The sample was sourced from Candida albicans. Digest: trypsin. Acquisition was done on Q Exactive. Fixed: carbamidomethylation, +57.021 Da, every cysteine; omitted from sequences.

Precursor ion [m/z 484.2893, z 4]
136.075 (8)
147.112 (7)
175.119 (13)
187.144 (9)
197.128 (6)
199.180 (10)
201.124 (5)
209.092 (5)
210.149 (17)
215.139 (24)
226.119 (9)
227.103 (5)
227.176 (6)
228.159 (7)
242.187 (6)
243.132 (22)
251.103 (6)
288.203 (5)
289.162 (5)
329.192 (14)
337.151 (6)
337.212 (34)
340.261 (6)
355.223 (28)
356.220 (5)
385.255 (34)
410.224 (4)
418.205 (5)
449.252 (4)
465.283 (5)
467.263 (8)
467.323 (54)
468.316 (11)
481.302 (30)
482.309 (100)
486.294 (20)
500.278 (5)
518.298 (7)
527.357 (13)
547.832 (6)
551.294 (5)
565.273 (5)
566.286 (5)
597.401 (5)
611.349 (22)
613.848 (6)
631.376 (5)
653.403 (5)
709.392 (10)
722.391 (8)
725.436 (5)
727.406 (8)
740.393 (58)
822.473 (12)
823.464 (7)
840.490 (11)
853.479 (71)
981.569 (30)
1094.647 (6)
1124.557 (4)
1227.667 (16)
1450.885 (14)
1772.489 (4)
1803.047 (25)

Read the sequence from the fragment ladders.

The neutral mass is 1933.128 Da for the 4+ precursor at m/z 484.2893.

The y ions, taken from the C-terminus, build up from water plus a proton (19.018):
y1 175.119: +156.101 = R
y2 288.203: +113.084 = L/I
y3 385.255: +97.052 = P
y4 482.309: +97.054 = P
y5 611.349: +129.040 = E
y6 740.393: +129.044 = E
y7 853.479: +113.086 = L/I
y8 981.569: +128.090 = K
y9 1094.647: +113.078 = L/I
Delta mass, final y ion to intact peptide (MH+): 839.49 = residues left unassigned

From the N-terminus, the b series, with one proton (1.007) as its origin:
b2 243.132: +242.125 = a gap, perhaps E + L/I, or K + N
b 727.406: +484.274 = residues left unassigned
b 840.490: +113.084 = L/I

That gives [gap 242.125][gap 484.274]LLKLEEPPLR; these steps do not settle the rest. I and L are not distinguished.

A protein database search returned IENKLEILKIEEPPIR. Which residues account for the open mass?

242.125 Da is IE, whose residues add up to 242.127.
484.274 Da is NKLE, whose residues add up to 484.265.
Peptide mass: 1933.125 Da (calculated).

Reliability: 0.99
Peak annotations: 175.119 -> y1, 199.180 -> internal IL-28, 209.092 -> internal EP-18, 215.139 -> a2, 227.103 -> internal EP, 227.176 -> internal IL, 242.187 -> internal KL, 243.132 -> b2, 288.203 -> y2, 356.220 -> internal LEI, 385.255 -> y3, 465.283 -> y4-17, 467.263 -> b4-18, 482.309 -> y4, 547.832 -> y9(2+), 611.349 -> y5, 709.392 -> b6-18, 722.391 -> y6-18, 725.436 -> y12(2+), 727.406 -> b6, 740.393 -> y6, 822.473 -> b7-18, 823.464 -> b7-17, 840.490 -> b7, 853.479 -> y7, 981.569 -> y8, 1094.647 -> y9, 1803.047 -> y15-18